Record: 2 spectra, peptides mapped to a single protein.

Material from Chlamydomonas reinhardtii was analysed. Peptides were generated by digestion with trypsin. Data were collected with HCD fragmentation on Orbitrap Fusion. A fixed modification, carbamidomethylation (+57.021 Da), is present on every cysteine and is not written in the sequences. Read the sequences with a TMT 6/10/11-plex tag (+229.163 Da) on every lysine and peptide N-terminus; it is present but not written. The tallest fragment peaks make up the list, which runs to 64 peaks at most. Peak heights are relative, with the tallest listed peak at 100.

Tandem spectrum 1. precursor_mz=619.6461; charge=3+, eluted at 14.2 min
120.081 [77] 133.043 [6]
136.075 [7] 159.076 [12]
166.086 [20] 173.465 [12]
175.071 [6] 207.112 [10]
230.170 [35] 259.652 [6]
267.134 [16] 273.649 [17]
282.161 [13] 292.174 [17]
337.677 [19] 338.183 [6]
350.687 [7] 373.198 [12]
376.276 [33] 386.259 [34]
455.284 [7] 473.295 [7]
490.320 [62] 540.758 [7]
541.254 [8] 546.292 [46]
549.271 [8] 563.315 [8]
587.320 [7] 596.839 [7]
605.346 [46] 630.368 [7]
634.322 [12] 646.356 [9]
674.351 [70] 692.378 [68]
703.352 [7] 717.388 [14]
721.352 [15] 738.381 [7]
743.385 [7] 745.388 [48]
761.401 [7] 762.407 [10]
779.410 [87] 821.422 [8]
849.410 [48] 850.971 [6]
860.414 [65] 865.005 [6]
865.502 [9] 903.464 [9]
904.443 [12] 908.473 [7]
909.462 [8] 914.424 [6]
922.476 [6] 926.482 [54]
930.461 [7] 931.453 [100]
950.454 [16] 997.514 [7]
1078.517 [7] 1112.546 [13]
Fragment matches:
| m/z | ion |
|---|---|
| 120.081 | immonium F |
| 133.043 | immonium C(cam) |
| 175.071 | internal SS |
| 230.170 | whole tag |
| 338.183 | y4-NH3²⁺ |
| 376.276 | y1 |
| 386.259 | b2 |
| 473.295 | y2-NH3 |
| 490.320 | y2 |
| 546.292 | b3 |
| 605.346 | y3 |
| 646.356 | a4 |
| 674.351 | b4 |
| 692.378 | y4 |
| 717.388 | a5 |
| 745.388 | b5 |
| 761.401 | y5-H2O |
| 779.410 | y5 |
| 860.414 | b6 |
| 908.473 | y6-H2O |
| 914.424 | b7-NH3 |
| 926.482 | y6 |
| 931.453 | b7 |
| 997.514 | y7 |
| 1078.517 | b8 |
| 1112.546 | y8 |
Match: GVCQAN[Deamidated]AFSSDNK
Match confidence: 0.99

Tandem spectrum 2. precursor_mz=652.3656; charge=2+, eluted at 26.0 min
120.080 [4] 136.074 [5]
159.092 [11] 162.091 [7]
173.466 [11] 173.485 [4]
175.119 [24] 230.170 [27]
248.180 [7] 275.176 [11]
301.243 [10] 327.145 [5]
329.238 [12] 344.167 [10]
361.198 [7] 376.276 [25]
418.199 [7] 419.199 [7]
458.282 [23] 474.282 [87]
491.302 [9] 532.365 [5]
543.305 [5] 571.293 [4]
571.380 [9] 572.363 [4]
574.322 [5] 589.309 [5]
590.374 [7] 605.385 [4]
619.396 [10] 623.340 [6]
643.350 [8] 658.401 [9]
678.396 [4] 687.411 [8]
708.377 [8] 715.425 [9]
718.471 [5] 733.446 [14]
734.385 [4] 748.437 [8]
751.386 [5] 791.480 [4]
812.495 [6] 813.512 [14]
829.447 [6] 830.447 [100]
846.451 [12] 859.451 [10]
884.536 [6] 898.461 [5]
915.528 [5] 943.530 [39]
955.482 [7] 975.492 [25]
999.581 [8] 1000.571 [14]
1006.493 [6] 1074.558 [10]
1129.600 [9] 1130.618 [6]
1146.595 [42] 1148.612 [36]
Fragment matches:
| m/z | ion |
|---|---|
| 159.092 | immonium W |
| 175.119 | y1 |
| 230.170 | whole tag |
| 301.243 | a1 |
| 329.238 | b1 |
| 344.167 | y2-NH3 |
| 361.198 | y2 |
| 458.282 | b2 |
| 474.282 | y3 |
| 589.309 | y4 |
| 658.401 | b4 |
| 715.425 | b5 |
| 830.447 | b6 |
| 846.451 | y7 |
| 943.530 | b7 |
| 975.492 | y8 |
| 1129.600 | b8 |
Match: VEISGN[Deamidated]LWR
Match confidence: 0.99

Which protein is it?
Pherophorin domain-containing protein (CHLRE_10g451752v5, A0A2K3DB82).

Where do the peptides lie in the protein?
VEISGNLWR (117-125), GVCQANAFSSDNK (534-546).

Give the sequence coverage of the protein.
The peptides include 22 of the 553 residues of the protein (4%).